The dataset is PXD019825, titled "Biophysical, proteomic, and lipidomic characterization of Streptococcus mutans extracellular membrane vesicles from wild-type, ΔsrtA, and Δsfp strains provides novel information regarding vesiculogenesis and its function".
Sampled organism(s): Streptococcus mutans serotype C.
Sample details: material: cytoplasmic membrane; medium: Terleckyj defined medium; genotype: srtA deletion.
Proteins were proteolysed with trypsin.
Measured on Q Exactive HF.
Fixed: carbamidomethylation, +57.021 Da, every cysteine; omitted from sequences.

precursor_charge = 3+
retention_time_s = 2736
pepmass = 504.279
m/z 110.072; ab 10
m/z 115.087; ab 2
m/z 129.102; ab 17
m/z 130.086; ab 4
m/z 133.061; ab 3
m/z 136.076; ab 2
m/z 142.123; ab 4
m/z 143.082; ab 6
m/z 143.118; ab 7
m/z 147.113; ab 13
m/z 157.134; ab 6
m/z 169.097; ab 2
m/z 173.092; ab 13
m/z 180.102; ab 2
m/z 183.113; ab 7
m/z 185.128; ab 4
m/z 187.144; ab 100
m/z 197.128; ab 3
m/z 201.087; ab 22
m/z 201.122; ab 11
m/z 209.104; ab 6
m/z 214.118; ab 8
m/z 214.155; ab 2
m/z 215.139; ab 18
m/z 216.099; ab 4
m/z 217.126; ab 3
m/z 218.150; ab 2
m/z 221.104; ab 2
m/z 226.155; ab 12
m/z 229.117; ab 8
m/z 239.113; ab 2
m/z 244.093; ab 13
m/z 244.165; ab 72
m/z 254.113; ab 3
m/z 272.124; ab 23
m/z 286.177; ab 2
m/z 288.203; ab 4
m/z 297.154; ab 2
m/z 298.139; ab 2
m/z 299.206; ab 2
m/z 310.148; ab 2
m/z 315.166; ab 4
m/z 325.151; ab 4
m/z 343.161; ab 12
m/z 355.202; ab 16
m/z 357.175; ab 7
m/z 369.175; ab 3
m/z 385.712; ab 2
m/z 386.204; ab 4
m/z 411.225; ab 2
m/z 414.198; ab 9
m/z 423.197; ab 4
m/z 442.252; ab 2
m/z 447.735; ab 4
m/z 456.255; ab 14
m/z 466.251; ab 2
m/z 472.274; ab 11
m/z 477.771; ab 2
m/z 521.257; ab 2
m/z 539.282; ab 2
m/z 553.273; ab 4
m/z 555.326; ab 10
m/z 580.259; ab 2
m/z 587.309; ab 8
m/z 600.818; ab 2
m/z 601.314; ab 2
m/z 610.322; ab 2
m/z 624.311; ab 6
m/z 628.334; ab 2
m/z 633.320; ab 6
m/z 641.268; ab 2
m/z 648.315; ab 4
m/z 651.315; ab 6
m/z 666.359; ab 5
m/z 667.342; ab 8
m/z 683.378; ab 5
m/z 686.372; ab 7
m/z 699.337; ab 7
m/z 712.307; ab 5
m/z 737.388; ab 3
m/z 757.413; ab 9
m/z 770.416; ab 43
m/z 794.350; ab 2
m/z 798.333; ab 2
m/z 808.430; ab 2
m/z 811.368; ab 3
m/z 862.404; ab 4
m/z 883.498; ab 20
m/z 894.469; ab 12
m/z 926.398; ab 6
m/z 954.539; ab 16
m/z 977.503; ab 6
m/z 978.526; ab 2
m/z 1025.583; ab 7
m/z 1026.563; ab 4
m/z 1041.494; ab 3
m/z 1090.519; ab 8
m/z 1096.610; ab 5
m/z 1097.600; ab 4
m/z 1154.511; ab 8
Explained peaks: 110.07 Imm-H, 129.10 y1-H2O, 130.09 y1-NH3, 147.11 y1, 187.14 a2, 197.13 b2-H2O, 201.12 y2-NH3, 214.12 int. AAA, 215.14 b2, 218.15 y2, 254.11 int. AEA-H2O, 272.12 int. AEA, 286.18 b3, 297.15 int. SQV-H2O, 315.17 int. SQV, 343.16 int. AEAA, 385.71 y7²⁺, 442.25 y8²⁺, 456.26 y4, 477.77 y9²⁺, 539.28 b6-H2O, 555.33 y5, 610.32 b7-H2O, 628.33 b7, 666.36 y6-NH3, 683.38 y6, 770.42 y7, 883.50 y8, 954.54 y9, 1025.58 y10, 1096.61 y11
Interpretation: TLAEAAAISQVTHAK
How sure: very high
Lower-ranked matches: -
Mods: none
Molecular formula: C65H111N19O22
Calculated mass: 1509.8151 Da
Intensity explained: 46%
Bond coverage: 12 of 14
From protein: ATP-dependent Clp protease ATP-binding subunit (IGS65_006955, A0AAX1K1P5)
Taxon: Streptococcus mutans
Precursor neutral mass: 1509.815 Da
Order taken from the database: T1-L2, T12-H13
Probably mixed in: IDQLM(ox)HAVDVEPK, 3+, precursor 504.26. Ions: 229.12 b2, 244.17 y2, 357.18 b3, 472.27 y4, 686.37 y6, 757.41 y7, 894.47 y8